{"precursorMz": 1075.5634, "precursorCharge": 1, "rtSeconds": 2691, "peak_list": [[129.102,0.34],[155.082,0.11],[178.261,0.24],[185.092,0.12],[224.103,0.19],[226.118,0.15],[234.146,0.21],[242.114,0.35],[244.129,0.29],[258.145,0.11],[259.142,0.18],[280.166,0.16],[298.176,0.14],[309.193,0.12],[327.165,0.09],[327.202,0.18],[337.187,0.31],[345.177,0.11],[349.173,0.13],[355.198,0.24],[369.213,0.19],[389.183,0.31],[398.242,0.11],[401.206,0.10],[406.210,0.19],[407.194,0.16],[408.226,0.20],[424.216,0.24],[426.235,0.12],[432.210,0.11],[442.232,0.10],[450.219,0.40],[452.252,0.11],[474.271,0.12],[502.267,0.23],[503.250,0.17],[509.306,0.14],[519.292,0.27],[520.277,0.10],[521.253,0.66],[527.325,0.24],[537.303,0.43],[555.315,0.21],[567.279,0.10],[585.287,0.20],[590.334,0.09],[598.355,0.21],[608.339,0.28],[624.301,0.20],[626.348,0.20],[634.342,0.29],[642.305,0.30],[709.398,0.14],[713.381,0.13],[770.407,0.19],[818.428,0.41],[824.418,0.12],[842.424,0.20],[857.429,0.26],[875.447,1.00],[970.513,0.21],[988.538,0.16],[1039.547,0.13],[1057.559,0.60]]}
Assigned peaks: 155.082 = GP internal | 185.092 = PS internal | 224.103 = GPS-H2O internal | 234.146 = y2+ | 242.114 = GPS internal | 244.129 = DK internal | 258.145 = b3+ | 280.166 = PSL-H2O internal | 298.176 = PSL internal | 327.165 = TDK-H2O internal | 327.202 = a4+ | 345.177 = TDK internal | 349.173 = y3+ | 355.198 = b4+ | 369.213 = PSLA internal | 401.206 = LATD internal | 424.216 = b5-H2O+ | 432.210 = y4-H2O+ | 442.232 = b5+ | 450.219 = y4+ | 503.250 = y5-H2O+ | 521.253 = y5+ | 537.303 = b6-H2O+ | 555.315 = b6+ | 585.287 = PSLATD internal | 598.355 = a7+ | 608.339 = b7-H2O+ | 626.348 = b7+ | 634.342 = y6+ | 709.398 = b8-H2O+ | 818.428 = y8+ | 824.418 = b9-H2O+ | 842.424 = b9+ | 857.429 = y9-H2O+ | 875.447 = y9+ | 970.513 = b10+ | 988.538 = y10+ | 1057.559 = parent-H2O+
Sequences that fit:
1. SLGPSLATDKS | almost certain, 99%
PTMs: none
Calculated monoisotopic mass: 1074.5557 Da
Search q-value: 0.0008
Protein: Thioredoxin-related transmembrane protein 1 (TMX1, Q9H3N1)
Protein positions: 270-280
Taxon: Homo sapiens
Observed mass: 1074.556 Da
Order not shown by the fragments: none

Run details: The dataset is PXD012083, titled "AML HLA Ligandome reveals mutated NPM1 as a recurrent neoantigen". Source organism: Homo sapiens. Cell lysis, HLA class I capture with W6/32 or HLA-DR capture with L243 on Protein A Sepharose, acetic acid elution, MWCO filtration, C18 StageTip desalting; nanoLC-MS/MS on in-house C18 columns, Orbitrap Elite (patients) or Fusion Lumos (cell lines). Sample conditions: clinical group: acute myeloid leukemia; extract: HLA-bound peptides (immunoprecipitation). These peptides were analyzed without prior protease digestion. The peptide ions were fragmented by HCD.